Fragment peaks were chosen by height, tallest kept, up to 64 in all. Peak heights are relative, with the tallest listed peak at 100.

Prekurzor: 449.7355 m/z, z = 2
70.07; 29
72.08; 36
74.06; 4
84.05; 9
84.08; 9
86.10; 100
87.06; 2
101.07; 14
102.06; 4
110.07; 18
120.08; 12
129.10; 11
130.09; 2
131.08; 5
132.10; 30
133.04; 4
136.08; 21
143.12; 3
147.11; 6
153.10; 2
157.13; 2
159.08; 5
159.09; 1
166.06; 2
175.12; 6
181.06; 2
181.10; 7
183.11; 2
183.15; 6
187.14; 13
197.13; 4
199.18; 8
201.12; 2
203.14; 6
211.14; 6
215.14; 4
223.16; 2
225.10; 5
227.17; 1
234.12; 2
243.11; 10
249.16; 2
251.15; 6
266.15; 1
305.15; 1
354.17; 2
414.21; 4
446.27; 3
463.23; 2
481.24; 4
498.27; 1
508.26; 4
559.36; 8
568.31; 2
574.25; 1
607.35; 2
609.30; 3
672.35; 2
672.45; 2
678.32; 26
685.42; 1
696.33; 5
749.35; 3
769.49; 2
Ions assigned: 132.10 is y1; 203.14 is y2; 481.24 is b6; 609.30 is b7; 696.33 is b8; 181.10 is b2-H2O; 463.23 is b6-H2O; 678.32 is b8-H2O; 749.35 is b9-H2O; 74.06 is a1; 131.08 is int(SA-CO); 159.08 is int(SA); 354.17 is int(PGAQ); 70.07 is imm(P); 84.05 is imm(Q-NH3); 86.10 is imm(L/I); 101.07 is imm(Q)
Best match: TPGPGAQSAL 0.65 or another sequence or form 0.35

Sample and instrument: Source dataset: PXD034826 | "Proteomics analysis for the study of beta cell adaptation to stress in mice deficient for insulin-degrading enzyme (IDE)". The origin of the sample is Mus musculus. Sample conditions: strain: NOD; material: pancreatic islets. The protease used was trypsin. Data were collected on timsTOF. Fragment peaks have been charge-reduced to 1+ wherever their charge could be determined.